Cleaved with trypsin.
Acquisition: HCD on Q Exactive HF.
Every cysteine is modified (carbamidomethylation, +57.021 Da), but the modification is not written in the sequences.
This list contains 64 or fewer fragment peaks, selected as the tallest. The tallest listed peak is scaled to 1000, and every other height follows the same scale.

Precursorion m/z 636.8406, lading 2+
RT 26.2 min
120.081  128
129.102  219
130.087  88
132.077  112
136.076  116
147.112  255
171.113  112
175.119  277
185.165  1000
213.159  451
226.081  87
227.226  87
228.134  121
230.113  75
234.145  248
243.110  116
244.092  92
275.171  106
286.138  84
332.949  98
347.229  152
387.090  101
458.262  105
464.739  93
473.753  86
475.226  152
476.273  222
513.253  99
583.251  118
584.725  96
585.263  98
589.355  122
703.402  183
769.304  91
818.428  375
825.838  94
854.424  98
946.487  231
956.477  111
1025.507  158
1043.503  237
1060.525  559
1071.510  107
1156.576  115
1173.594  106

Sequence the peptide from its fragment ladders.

With m/z 636.8406 and charge 2+, the precursor has a neutral mass of 1271.667 Da.

y ions in order from the C-terminus, measured from water plus a proton (19.018):
y1 147.112: +128.094 = K
y2 234.145: +87.033 = S
y3 347.229: +113.084 = L/I
y4 476.273: +129.044 = E
y5 589.355: +113.082 = L/I
y6 703.402: +114.047 = N
y7 818.428: +115.026 = D
y8 946.487: +128.059 = Q
y9 1060.525: +114.038 = N
y10 1173.594: +113.069 = L/I
Between the last y ion and the whole peptide (MH+): 99.08 = V

Answer: the peptide is VLNQDNLELSK, with calculated mass 1271.672 Da. The ladders do not distinguish L from I.

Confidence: very strong, 99%
Annotation: 147.112 (y1 +K); 234.145 (y2 +S); 347.229 (y3 +L); 476.273 (y4 +E); 589.355 (y5 +L); 703.402 (y6 +N); 818.428 (y7 +D); 946.487 (y8 +Q); 473.753 (y8(2+)); 1060.525 (y9 +N); 1173.594 (y10 +L); 213.159 (b2 +VL); 129.102 (y1-H2O); 130.087 (y1-NH3); 458.262 (y4-H2O); 464.739 (y8-H2O(2+)); 1043.503 (y9-NH3); 1156.576 (y10-NH3); 185.165 (a2); 228.134 (LN internal); 243.110 (NQ internal); 244.092 (QD internal)